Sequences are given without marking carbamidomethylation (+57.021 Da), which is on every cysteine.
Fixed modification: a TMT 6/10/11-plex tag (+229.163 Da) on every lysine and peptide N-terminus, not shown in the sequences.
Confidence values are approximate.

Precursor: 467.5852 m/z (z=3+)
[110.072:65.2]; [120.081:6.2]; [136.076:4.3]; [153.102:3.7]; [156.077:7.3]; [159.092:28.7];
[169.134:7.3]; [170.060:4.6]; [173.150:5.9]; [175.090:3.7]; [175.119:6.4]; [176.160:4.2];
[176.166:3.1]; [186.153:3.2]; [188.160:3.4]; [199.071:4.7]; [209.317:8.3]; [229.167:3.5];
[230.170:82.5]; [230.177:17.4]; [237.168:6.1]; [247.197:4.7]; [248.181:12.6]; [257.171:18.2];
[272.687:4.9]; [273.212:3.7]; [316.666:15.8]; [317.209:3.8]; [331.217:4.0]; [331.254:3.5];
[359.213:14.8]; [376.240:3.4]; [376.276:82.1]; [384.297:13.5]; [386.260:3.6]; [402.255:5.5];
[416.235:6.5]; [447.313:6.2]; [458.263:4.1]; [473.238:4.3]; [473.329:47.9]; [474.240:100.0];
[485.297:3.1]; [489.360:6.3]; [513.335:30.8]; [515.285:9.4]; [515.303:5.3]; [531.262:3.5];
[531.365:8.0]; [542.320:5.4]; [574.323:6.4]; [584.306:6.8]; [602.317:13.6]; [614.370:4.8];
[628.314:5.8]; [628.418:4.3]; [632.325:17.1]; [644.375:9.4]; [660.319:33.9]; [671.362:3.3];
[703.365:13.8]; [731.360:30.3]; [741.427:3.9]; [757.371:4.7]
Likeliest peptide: EDWPMHK, secure, 99%
Formula: C58[13C]8H99N13[15N]2O16S
Precursor mass error: +1.0 ppm
Bonds covered: 6 of 6
Protein: N-lysine methyltransferase SMYD2 (SMYD2, Q9NRG4)
Protein's organism: Homo sapiens
Observed mass: 1399.734 Da
Order not fixed by the main ion series: none
Peak assignments: 110.072 -> imm. H, 159.092 -> imm. W, 230.170 -> intact tag, 257.171 -> y2²⁺, 331.217 -> a1, 359.213 -> b1, 376.276 -> y1, 474.240 -> b2, 513.335 -> y2, 632.325 -> a3, 644.375 -> y3, 660.319 -> b3, 741.427 -> y4, 757.371 -> b4

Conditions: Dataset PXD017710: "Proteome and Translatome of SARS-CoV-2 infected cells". Sample source (organism): Homo sapiens. Experimental condition: run type: fraction series; material: cells; fraction: 4. Enzymatic digestion was performed using trypsin. MS/MS on Q Exactive HF, fragmentation by HCD.